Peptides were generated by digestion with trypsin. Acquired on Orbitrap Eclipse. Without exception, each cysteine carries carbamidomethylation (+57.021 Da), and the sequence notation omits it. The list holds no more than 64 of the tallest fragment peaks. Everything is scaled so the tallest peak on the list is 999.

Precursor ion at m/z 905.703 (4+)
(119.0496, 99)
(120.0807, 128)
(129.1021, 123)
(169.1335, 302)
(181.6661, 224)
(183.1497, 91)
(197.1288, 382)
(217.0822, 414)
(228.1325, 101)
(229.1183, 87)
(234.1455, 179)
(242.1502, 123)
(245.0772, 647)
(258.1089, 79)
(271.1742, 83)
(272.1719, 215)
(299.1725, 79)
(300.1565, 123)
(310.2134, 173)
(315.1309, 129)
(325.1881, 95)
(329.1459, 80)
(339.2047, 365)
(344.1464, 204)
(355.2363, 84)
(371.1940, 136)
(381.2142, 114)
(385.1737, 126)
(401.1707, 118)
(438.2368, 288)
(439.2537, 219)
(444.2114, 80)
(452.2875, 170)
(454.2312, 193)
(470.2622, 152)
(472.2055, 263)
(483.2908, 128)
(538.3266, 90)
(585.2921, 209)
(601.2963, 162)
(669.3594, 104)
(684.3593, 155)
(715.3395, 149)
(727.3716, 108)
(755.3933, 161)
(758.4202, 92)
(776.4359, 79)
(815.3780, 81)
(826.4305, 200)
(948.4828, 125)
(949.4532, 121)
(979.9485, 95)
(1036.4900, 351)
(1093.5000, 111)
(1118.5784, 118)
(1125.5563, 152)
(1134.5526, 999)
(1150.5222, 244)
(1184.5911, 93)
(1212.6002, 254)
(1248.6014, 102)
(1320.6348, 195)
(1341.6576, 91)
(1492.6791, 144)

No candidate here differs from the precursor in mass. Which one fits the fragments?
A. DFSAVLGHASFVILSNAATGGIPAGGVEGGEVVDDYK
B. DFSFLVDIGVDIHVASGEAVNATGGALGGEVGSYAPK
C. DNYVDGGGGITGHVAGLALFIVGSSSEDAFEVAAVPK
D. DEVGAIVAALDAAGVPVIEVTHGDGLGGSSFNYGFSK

Result: D, DEVGAIVAALDAAGVPVIEVTHGDGLGGSSFNYGFSK. b and y ions matched to peaks: 0 for A, 1 for B, 0 for C and 23 for D.

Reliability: 99%
Peaks accounted for: {"234.1455": "y2", "381.2142": "y3", "438.2368": "y4", "601.2963": "y5", "715.3395": "y6", "949.4532": "y8", "1036.4900": "y9", "1093.5000": "y10", "1150.5222": "y11", "1320.6348": "y13", "1492.6791": "y15", "815.3780": "y16++", "979.9485": "y19++", "1134.5526": "y22++", "1212.6002": "y24++", "245.0772": "b2", "344.1464": "b3", "401.1707": "b4", "472.2055": "b5", "585.2921": "b6", "684.3593": "b7", "755.3933": "b8", "826.4305": "b9", "129.1021": "y1-H2O", "217.0822": "a2", "444.2114": "a5", "169.1335": "int. VP-CO", "197.1288": "int. VP", "229.1183": "int. EV", "242.1502": "int. GAI", "258.1089": "int. DAA", "299.1725": "int. AAGV", "300.1565": "int. ALD", "310.2134": "int. PVI", "315.1309": "int. DAAG", "325.1881": "int. AGVP", "355.2363": "int. AIVA", "371.1940": "int. AALD", "439.2537": "int. PVIE", "538.3266": "int. PVIEV", "120.0807": "Imm-F"}